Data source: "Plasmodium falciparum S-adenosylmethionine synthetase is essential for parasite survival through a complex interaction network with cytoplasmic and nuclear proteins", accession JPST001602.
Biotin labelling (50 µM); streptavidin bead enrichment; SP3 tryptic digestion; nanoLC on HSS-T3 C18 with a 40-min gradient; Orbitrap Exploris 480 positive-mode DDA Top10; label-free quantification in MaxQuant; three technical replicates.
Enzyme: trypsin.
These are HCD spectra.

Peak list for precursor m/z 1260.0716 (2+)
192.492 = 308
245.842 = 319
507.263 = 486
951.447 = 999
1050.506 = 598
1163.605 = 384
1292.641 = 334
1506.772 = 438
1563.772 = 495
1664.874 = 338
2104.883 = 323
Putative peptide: SYC(cam)NDQSTGTLEIVSEDLSC(cam)LK - 90%
Modified residues: carbamidomethylation on C3 and carbamidomethylation on C20
Elemental formula: C103H167N27O42S2
Precursor mass error: +3.3 ppm
Share of listed intensity explained: 81%
Bond coverage: 8 of 21
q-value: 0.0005
Observed mass: 2518.129 Da
Residues the ladder does not order: S1-S7, T10-L11, S15-L18, S19-K22
Annotated peaks: y4 at 507.263, y8 at 951.447, y9 at 1050.506, y10 at 1163.605, y11 at 1292.641, y13 at 1506.772, y14 at 1563.772, y15 at 1664.874